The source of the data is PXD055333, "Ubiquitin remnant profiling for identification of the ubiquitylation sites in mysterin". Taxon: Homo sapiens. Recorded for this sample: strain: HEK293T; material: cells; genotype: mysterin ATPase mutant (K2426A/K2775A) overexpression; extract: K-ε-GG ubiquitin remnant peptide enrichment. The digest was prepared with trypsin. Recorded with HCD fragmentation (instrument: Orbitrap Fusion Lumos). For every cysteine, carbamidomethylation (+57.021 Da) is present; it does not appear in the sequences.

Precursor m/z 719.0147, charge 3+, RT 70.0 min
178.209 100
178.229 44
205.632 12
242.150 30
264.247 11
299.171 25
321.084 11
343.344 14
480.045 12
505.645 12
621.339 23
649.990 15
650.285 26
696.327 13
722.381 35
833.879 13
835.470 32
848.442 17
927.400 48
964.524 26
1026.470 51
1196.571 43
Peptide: YDEALENNK[GG]ELTAEVFR
Match confidence: 90%
Alternatives: none
Mods: a diglycine remnant of ubiquitin on K9
Chemical formula: C93H143N25O34
Mass error: -0.3 ppm
Backbone bonds with an ion: 4 of 16
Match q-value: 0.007
Observed mass: 2154.022 Da
Order taken from the database: Y1-K9, A13-R17
Identified fragments:
722.381: y6
835.470: y7
964.524: y8
621.339: y5